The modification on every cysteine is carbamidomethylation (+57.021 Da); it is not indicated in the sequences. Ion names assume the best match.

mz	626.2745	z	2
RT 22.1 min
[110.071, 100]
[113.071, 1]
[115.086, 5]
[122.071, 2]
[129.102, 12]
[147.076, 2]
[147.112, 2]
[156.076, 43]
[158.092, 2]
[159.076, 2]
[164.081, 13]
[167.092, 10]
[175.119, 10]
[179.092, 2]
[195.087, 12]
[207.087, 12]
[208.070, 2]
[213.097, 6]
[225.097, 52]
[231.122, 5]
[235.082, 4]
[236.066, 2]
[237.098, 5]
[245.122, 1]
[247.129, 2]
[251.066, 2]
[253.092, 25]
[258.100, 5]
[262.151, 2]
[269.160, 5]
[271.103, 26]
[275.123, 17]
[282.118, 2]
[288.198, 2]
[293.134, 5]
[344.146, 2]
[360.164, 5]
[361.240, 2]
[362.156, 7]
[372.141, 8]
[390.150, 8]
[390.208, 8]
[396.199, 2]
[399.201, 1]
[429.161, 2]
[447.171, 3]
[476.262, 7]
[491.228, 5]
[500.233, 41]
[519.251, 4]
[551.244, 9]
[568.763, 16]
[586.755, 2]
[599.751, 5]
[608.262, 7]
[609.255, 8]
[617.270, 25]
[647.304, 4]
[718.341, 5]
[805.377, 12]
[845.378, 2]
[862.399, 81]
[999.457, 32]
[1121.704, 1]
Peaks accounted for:
y(1) 175.119
y(2) 262.151
y(3) 390.208
y(4) 519.251
y(5) 647.304
y(6) 718.341
y(7) 805.377
y(8) 862.399
y(9) 999.457
y(9)(2+) 500.233
y(10)(2+) 568.763
b(2) 253.092
b(3) 390.150
b(4) 447.171
y(1)-17 158.092
y(2)-17 245.122
y(8)-17 845.378
y(9)-18(2+) 491.228
b(2)-18 235.082
b(2)-17 236.066
b(3)-18 372.141
b(4)-18 429.161
a(2) 225.097
a(3) 362.156
parent-18(2+) 617.270
int(SA) 159.076
int(HG-28) 167.092
int(HG) 195.087
int(HH-28) 247.129
int(HH) 275.123
int(HGS) 282.118
immonium H 110.071
Candidates:
#1 N[+0.9840]HHGSAQEQSR	99%
Monoisotopic mass: 1250.5388 Da
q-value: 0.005
From protein: Filaggrin (FLG, P20930)
Organism: Homo sapiens
Precursor neutral mass: 1250.534 Da
Order not fixed by the main ion series: none

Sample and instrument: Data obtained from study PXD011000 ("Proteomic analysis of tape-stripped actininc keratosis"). The biological source of the sample is Homo sapiens. Digestion of the proteins employed trypsin. MS2 spectra: HCD, acquired on Q Exactive.